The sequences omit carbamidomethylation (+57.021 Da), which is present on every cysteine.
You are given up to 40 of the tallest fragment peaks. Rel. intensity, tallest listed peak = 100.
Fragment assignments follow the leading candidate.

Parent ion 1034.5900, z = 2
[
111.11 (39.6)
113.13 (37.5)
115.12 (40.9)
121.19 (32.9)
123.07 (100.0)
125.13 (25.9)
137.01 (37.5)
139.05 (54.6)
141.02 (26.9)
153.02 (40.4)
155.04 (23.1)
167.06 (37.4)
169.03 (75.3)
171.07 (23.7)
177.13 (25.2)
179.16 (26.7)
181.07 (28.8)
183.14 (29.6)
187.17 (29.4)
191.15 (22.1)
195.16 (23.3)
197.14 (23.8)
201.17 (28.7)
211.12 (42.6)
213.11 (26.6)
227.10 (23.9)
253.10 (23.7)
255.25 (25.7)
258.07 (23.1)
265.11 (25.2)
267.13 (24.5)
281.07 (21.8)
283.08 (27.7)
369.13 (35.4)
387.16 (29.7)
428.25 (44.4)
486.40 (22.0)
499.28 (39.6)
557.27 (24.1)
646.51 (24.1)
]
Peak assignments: 428.25 is y4; 499.28 is y5; 646.51 is y6; 387.16 is b4; 486.40 is b5; 211.12 is b2-H2O; 369.13 is b4-H2O; 557.27 is a6; 201.17 is a2 or y2-NH3
Possible sequences:
1. EVTGVVAALEQLVLM(+15.99)APLAK: probable
Elemental formula: C93H162N22O28S
Theoretical neutral mass: 2067.1650 Da
Precursor mass error: +0.2 ppm
Bond coverage: 5 of 19
Source protein: E3 ubiquitin-protein ligase RNF10 (RNF10, Q8N5U6)
Position in protein: 391-410
Order not shown by the fragments: E1-G4, V6-L14, P17-K20

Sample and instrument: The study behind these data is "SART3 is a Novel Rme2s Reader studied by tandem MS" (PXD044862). In terms of species, the sample is from Homo sapiens. Conditions of this sample: strain: HEK293T; material: cells; extract: GFP-Trap immunoprecipitation. Peptides were produced with trypsin as the protease. Note that the data were acquired on Orbitrap Fusion with HCD fragmentation. Fragment m/z values are accurate only to about 0.5.